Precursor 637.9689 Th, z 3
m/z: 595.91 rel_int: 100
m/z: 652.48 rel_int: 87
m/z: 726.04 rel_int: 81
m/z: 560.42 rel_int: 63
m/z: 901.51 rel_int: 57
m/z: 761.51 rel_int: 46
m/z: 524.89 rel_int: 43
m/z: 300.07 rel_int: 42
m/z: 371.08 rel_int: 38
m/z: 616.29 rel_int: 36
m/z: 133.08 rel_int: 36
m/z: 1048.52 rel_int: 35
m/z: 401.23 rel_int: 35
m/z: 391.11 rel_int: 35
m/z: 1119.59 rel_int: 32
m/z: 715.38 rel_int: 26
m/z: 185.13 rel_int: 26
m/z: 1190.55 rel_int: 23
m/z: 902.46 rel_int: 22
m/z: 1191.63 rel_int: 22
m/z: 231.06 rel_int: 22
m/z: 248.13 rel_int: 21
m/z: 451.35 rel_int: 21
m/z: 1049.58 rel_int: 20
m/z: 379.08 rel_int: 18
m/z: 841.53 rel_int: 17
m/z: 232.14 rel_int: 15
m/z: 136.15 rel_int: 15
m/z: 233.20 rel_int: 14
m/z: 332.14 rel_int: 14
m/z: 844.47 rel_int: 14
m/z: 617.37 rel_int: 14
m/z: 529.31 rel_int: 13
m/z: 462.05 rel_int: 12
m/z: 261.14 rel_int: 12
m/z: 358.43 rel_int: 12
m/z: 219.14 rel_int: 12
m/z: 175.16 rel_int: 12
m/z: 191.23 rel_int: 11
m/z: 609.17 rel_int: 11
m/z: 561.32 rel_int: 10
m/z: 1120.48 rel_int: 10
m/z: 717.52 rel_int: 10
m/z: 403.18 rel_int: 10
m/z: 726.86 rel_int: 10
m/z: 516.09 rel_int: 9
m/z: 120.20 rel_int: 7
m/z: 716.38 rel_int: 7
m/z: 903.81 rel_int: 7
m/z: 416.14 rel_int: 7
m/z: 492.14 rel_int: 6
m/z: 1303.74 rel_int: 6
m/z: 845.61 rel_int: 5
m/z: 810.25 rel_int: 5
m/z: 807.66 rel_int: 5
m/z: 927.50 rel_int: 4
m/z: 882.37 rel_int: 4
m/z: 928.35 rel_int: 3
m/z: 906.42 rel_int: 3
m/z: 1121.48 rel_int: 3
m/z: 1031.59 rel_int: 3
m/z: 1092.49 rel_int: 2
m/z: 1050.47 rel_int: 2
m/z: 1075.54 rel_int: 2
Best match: DDC[Carbamidomethyl]AFLAAFGEVSKPER [near certain]
Mods: carbamidomethylation on C3 | Molecular formula: C83H126N22O28S | Calculated monoisotopic mass: 1910.8833 Da | Precursor error: +0.8 ppm | Intensity explained: 70% | Bond coverage: 14 of 16 | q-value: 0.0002 | Taxon: Danio rerio
Peak assignments:
m/z: 595.91 rel_int: 100 label: y11^2
m/z: 652.48 rel_int: 87 label: y12^2
m/z: 726.04 rel_int: 81 label: y13^2
m/z: 560.42 rel_int: 63 label: y10^2
m/z: 901.51 rel_int: 57 label: y8
m/z: 761.51 rel_int: 46 label: y14^2
m/z: 524.89 rel_int: 43 label: y9^2
m/z: 300.07 rel_int: 42 label: unassigned
m/z: 371.08 rel_int: 38 label: unassigned
m/z: 616.29 rel_int: 36 label: y5
m/z: 133.08 rel_int: 36 label: unassigned
m/z: 1048.52 rel_int: 35 label: y9
m/z: 401.23 rel_int: 35 label: y3
m/z: 391.11 rel_int: 35 label: b3
m/z: 1119.59 rel_int: 32 label: y10
m/z: 715.38 rel_int: 26 label: y6
m/z: 185.13 rel_int: 26 label: unassigned
m/z: 1190.55 rel_int: 23 label: y11
m/z: 902.46 rel_int: 22 label: y8 isotope
m/z: 1191.63 rel_int: 22 label: unassigned
m/z: 231.06 rel_int: 22 label: b2
m/z: 248.13 rel_int: 21 label: unassigned
m/z: 451.35 rel_int: 21 label: y8^2
m/z: 1049.58 rel_int: 20 label: y9 isotope
m/z: 379.08 rel_int: 18 label: unassigned
m/z: 841.53 rel_int: 17 label: y15^2
m/z: 232.14 rel_int: 15 label: unassigned
m/z: 136.15 rel_int: 15 label: unassigned
m/z: 233.20 rel_int: 14 label: unassigned
m/z: 332.14 rel_int: 14 label: unassigned
m/z: 844.47 rel_int: 14 label: y7
m/z: 617.37 rel_int: 14 label: y5 isotope
m/z: 529.31 rel_int: 13 label: y4
m/z: 462.05 rel_int: 12 label: b4
m/z: 261.14 rel_int: 12 label: unassigned
m/z: 358.43 rel_int: 12 label: y6^2
m/z: 219.14 rel_int: 12 label: unassigned
m/z: 175.16 rel_int: 12 label: y1
m/z: 191.23 rel_int: 11 label: unassigned
m/z: 609.17 rel_int: 11 label: b5
m/z: 561.32 rel_int: 10 label: unassigned
m/z: 1120.48 rel_int: 10 label: y10 isotope
m/z: 717.52 rel_int: 10 label: unassigned
m/z: 403.18 rel_int: 10 label: unassigned
m/z: 726.86 rel_int: 10 label: unassigned
m/z: 516.09 rel_int: 9 label: unassigned
m/z: 120.20 rel_int: 7 label: F immonium
m/z: 716.38 rel_int: 7 label: y6 isotope
m/z: 903.81 rel_int: 7 label: unassigned
m/z: 416.14 rel_int: 7 label: unassigned
m/z: 492.14 rel_int: 6 label: unassigned
m/z: 1303.74 rel_int: 6 label: y12
m/z: 845.61 rel_int: 5 label: y7 isotope
m/z: 810.25 rel_int: 5 label: unassigned
m/z: 807.66 rel_int: 5 label: unassigned
m/z: 927.50 rel_int: 4 label: unassigned
m/z: 882.37 rel_int: 4 label: unassigned
m/z: 928.35 rel_int: 3 label: unassigned
m/z: 906.42 rel_int: 3 label: unassigned
m/z: 1121.48 rel_int: 3 label: unassigned
m/z: 1031.59 rel_int: 3 label: y9-NH3
m/z: 1092.49 rel_int: 2 label: unassigned
m/z: 1050.47 rel_int: 2 label: unassigned
m/z: 1075.54 rel_int: 2 label: unassigned

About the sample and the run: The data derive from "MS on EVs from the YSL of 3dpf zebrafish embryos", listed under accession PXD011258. The sample was taken from Danio rerio. Embryos dissociated with collagenase I; exosomes isolated from supernatant by ultracentrifugation; GFP-trap enrichment; nanoLC C18 100 min gradient on Orbitrap Fusion, HCD with ion trap MS2. Protein digestion was performed with trypsin. Mass spectrometer: LTQ Orbitrap. Fragmentation method: HCD. Fragments were measured at unit resolution, so match them within 0.5 m/z.